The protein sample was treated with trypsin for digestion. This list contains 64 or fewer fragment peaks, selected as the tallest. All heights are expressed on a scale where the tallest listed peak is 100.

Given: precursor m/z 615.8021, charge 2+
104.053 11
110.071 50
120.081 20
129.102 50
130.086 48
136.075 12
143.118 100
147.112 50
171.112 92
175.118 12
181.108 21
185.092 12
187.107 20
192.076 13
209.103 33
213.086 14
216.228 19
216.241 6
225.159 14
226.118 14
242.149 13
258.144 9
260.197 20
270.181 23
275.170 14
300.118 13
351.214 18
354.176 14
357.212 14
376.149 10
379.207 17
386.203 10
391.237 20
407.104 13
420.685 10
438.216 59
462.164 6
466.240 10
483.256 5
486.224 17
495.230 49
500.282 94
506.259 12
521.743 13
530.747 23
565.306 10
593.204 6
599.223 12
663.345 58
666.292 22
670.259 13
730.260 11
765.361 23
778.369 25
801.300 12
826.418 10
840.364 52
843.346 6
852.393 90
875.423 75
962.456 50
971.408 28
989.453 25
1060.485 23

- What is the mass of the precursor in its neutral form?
  1229.590 Da, the result of (m/z minus 1.00728) times 2.

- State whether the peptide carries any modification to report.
  Yes, the peptide bears carbamidomethylation on C7.

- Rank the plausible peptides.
    AVAHSVC(+57.02)DMIK (99%)

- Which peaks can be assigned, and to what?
  104.053 imm M, 110.071 imm H, 129.102 y(1)-H2O+, 130.086 y(1)-NH3+, 143.118 a(2)+, 147.112 y(1)+, 171.112 b(2)+, 181.108 internal AH-CO, 187.107 internal SV, 209.103 internal AH, 242.149 b(3)+, 260.197 y(2)+, 351.214 a(4)+, 379.207 b(4)+, 391.237 y(3)+, 407.104 internal C(+57.02)DM, 420.685 b(8)++, 462.164 internal SVC(+57.02)D, 466.240 b(5)+, 486.224 y(8)-H2O++, 495.230 y(8)++, 506.259 y(4)+, 521.743 y(9)-H2O++, 530.747 y(9)++, 565.306 b(6)+, 666.292 y(5)+, 765.361 y(6)+, 840.364 b(8)+, 852.393 y(7)+, 971.408 b(9)+, 989.453 y(8)+, 1060.485 y(9)+

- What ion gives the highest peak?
  The peak at m/z 143.118 comes from a(2)+, that is, the first 2 residues (AV), charge 1+, minus CO.

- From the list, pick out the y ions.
  y1, y2, y3, y4, y5, y6, y7, y8 and y9.

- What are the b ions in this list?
  b2, b3, b4, b5, b6, b8 and b9.